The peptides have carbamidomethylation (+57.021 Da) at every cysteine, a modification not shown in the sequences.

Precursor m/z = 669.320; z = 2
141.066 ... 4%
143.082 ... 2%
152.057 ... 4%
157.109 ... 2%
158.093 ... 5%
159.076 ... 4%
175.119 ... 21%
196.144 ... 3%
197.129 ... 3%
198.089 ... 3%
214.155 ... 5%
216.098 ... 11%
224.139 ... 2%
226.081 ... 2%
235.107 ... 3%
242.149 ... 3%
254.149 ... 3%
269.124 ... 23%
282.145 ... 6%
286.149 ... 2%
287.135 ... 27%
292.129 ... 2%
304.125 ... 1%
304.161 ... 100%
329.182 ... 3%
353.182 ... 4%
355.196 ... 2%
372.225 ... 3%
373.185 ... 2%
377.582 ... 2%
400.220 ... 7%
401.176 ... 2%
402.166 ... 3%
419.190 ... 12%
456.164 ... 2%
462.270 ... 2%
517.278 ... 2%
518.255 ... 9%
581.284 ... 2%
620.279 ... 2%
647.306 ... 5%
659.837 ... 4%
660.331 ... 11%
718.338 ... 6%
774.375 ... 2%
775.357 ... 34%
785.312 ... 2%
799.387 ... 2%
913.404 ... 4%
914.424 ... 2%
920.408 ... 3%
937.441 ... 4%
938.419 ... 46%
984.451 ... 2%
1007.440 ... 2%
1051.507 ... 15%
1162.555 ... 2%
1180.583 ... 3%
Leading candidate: ASQIYGAEVN[Deamidated]ER (confident, 99%)
Modifications: deamidation on N10; Molecular formula: C56H88N16O22; Calculated monoisotopic mass: 1336.6259 Da; Share of listed intensity explained: 80%; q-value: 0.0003; Species: Cupriavidus metallidurans; Observed mass: 1336.625 Da; Order taken from the database: A1-S2
Peak assignments:
m/z 175.119: y1+
m/z 304.161: y2+
m/z 419.190: y3+
m/z 518.255: y4+
m/z 647.306: y5+
m/z 718.338: y6+
m/z 775.357: y7+
m/z 938.419: y8+
m/z 1051.507: y9+
m/z 159.076: b2+
m/z 287.135: b3+
m/z 400.220: b4+
m/z 157.109: y1-H2O+
m/z 158.093: y1-NH3+
m/z 286.149: y2-H2O+
m/z 401.176: y3-H2O+
m/z 402.166: y3-NH3+
m/z 920.408: y8-H2O+
m/z 581.284: y10-H2O++
m/z 141.066: b2-H2O+
m/z 269.124: b3-H2O+
m/z 372.225: a4+
m/z 198.089: internal SQ-H2O
m/z 214.155: internal QI-CO
m/z 216.098: internal SQ
m/z 242.149: internal QI
m/z 292.129: internal YGA
m/z 329.182: internal SQI

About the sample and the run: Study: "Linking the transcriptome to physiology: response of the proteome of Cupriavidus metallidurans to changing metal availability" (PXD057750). Sample organism: Cupriavidus metallidurans CH34. The sample: medium: Tris-buffered mineral salt medium with sodium gluconate. The digest was prepared with trypsin. Acquisition details: instrument Orbitrap Exploris 480, fragmentation HCD.